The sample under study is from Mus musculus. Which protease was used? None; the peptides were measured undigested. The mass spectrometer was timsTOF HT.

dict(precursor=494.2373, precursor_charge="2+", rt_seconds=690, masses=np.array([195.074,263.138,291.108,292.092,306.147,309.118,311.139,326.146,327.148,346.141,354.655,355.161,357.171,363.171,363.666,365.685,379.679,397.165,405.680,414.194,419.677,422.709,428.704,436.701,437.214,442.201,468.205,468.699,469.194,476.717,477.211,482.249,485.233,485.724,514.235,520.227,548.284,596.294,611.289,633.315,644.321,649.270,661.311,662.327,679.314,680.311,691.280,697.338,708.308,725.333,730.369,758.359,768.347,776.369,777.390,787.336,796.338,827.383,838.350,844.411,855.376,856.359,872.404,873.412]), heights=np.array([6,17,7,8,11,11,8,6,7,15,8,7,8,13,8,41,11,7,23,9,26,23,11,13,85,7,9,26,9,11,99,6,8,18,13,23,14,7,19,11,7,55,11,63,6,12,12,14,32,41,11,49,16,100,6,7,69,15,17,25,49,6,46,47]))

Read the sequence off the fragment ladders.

The precursor appears at m/z 494.2373 with charge 2+; its neutral mass is 986.460 Da.

y ladder as read from the C-terminus, with water plus a proton (19.018) as the base:
y2 263.138: +244.120 = possibly F + P, or L/I + M (order not shown)
y4 548.284: +285.146 = possibly E + R, or V + W (order not shown)
y5 662.327: +114.043 = N
y6 776.369: +114.042 = N
y7 873.412: +97.043 = P
Delta mass, final y ion to intact peptide (MH+): 114.06 = N

In the b series, reading runs from the N-terminus and begins at a proton (1.007):
b(n) 326.146: +325.139 = a gap of unknown composition
b(n) 596.294: +270.148 = possibly N + R (order not shown)
b(n) 725.333: +129.039 = E
b(n) 872.404: +147.071 = F
From the last b ion to the whole peptide (MH+ - H2O): 97.05 = P

Between the cleavages of b 596.294 and y 548.284, by the precursor mass: 156.10 = R

The peptide in the match is NPNNREFP, at 986.457 Da by calculation.

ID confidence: 99%
Matched peaks: y2 +FP at 263.138; y4 +RE at 548.284; y5 +N at 662.327; y6 +N at 776.369; y7 +P at 873.412; y7^2 at 437.214; b3 +NPN at 326.146; b5 +NR at 596.294; b6 +E at 725.333; b6^2 at 363.171; b7 +F at 872.404; b7^2 at 436.701; y5-18 at 644.321; y6-18 at 758.359; y6-18^2 at 379.679; y7-17^2 at 428.704; b2-17 at 195.074; b3-17 at 309.118; b6-17 at 708.308; b6-17^2 at 354.655; b7-17 at 855.376; a6 at 697.338; a7 at 844.411; precursor-18^2 at 485.233; precursor-17^2 at 485.724; internal PNNR at 482.249; internal NNRE at 514.235; internal PNNRE at 611.289